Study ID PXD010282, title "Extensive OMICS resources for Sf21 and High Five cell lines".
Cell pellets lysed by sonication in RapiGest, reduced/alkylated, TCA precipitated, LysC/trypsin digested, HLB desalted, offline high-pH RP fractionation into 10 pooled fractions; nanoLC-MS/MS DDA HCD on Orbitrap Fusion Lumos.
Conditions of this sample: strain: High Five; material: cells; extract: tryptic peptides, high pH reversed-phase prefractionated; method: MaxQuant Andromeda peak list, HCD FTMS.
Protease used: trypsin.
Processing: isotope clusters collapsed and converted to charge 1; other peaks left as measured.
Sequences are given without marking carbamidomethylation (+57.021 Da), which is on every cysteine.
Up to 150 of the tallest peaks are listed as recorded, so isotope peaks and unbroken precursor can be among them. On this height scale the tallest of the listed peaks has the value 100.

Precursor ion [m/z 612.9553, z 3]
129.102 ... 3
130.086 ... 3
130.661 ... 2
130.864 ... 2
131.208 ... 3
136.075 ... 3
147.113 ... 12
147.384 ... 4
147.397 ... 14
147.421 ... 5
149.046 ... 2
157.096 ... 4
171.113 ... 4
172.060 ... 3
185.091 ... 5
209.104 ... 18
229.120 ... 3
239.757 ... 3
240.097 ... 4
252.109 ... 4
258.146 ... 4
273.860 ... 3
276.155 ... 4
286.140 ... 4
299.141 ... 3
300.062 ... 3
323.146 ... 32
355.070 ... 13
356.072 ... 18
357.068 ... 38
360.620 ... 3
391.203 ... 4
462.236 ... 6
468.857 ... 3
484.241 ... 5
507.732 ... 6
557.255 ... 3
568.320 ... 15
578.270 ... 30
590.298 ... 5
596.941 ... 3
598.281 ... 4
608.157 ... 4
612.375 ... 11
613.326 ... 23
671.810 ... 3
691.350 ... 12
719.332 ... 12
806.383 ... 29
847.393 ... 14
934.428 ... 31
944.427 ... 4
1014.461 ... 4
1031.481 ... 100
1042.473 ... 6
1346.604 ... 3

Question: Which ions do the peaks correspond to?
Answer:
1031.481 → y8
323.146 → b3
934.428 → y7
578.270 → b6
806.383 → b8
209.104 → b2
847.393 → y6
147.113 → y1
691.350 → b7
719.332 → y5
507.732 → y8-NH3++
462.236 → y3
590.298 → y4
484.241 → internal PTGID
185.091 → internal PS
252.109 → internal HN
276.155 → y2
171.113 → internal GI
157.096 → internal PS-CO
1014.461 → y8-NH3
286.140 → internal GID
258.146 → y2-H2O
229.120 → internal ID
129.102 → y1-H2O
130.086 → y1-NH3

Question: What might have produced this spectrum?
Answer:
- AHNPTGIDPSQEQWEK, probability 99%